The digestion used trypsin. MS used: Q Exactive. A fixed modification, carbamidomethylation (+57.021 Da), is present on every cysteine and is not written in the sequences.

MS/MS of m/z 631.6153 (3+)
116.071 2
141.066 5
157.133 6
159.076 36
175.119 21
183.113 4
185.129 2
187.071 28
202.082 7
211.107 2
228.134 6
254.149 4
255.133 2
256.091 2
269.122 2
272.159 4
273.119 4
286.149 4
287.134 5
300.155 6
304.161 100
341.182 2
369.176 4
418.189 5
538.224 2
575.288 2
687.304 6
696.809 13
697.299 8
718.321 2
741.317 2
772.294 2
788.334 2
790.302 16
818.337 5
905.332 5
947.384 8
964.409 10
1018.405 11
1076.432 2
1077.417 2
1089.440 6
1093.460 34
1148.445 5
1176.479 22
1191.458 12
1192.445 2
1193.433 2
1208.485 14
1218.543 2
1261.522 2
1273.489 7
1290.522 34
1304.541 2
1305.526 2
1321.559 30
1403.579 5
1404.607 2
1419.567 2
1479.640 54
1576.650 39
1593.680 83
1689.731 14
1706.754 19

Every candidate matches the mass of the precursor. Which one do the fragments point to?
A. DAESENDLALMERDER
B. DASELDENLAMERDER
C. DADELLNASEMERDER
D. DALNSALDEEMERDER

D; DALNSALDEEMERDER. The b and y ion matches total 6 for A, 6 for B, 7 for C and 14 for D.

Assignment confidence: 99%
Matched peaks: 157.133 -> int(AL-28) | 159.076 -> a2 | 175.119 -> y1 | 185.129 -> int(AL) | 187.071 -> b2 | 202.082 -> int(NS) | 228.134 -> int(LN) | 272.159 -> a3 | 273.119 -> int(NSA) | 286.149 -> y2-18 | 287.134 -> y2-17 | 300.155 -> b3 | 304.161 -> y2 | 418.189 -> y6^2+ | 538.224 -> y8-18^2+ | 575.288 -> y4 | 687.304 -> y5-17 | 696.809 -> y11^2+ | 788.334 -> y13-18^2+ | 818.337 -> y6-17 | 947.384 -> y7-17 | 964.409 -> y7 | 1076.432 -> y8-17 | 1093.460 -> y8 | 1191.458 -> y9-17 | 1208.485 -> y9 | 1304.541 -> y10-17 | 1321.559 -> y10 | 1479.640 -> y12 | 1576.650 -> y13-17 | 1593.680 -> y13 | 1689.731 -> y14-17 | 1706.754 -> y14